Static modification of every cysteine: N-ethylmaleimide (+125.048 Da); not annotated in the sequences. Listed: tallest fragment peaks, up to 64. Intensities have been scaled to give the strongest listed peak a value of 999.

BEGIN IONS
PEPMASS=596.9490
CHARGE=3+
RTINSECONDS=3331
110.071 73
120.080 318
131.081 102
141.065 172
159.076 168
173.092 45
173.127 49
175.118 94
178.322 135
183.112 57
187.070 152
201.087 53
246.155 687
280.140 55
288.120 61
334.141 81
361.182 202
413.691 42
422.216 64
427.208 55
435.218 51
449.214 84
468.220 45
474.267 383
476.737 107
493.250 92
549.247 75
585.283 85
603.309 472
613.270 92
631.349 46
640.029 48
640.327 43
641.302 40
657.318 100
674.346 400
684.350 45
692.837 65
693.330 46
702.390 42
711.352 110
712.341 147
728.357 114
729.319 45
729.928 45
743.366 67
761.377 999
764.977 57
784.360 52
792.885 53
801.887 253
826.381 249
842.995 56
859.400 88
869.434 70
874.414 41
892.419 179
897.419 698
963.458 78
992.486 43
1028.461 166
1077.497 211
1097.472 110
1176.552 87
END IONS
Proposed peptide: ADFAAHVNAMSAEIDAR (confident)
Molecular formula: C75H117N23O26S; Theoretical neutral mass: 1787.8261 Da; Explained intensity: 81%; Observed mass: 1787.825 Da
Peak assignments:
y7: 761.377
b9: 897.419
y2: 246.155
y5: 603.309
y6: 674.346
y4: 474.267
imm F: 120.080
y15++: 801.887
b8: 826.381
y10: 1077.497
y3: 361.182
y8: 892.419
a2: 159.076
b10: 1028.461
b2: 187.070
b7: 712.341
y14++: 728.357
b11-H2O: 1097.472
y12++: 657.318
y1: 175.118
b6: 613.270
y16++: 859.400
b9++: 449.214
b3: 334.141
y9: 963.458
b11-H2O++: 549.247
imm H: 110.071
y7-H2O: 743.366
y13++: 692.837
internal-AHVN: 422.216
internal-SAE: 288.120
internal-FAAH: 427.208
internal-AAH: 280.140
internal-AE: 201.087
y15-H2O++: 792.885
a7: 684.350
internal-AE-CO: 173.092
b8++: 413.691
y8-H2O: 874.414

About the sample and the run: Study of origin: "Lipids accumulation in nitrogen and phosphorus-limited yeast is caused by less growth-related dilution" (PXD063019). The study's record names Yarrowia lipolytica and Rhodotorula toruloides. The sample: strain: IFO0880; material: cells; method: label-free data-dependent acquisition, Orbitrap Fusion Lumos. Protease used: trypsin. The fragments were produced by HCD.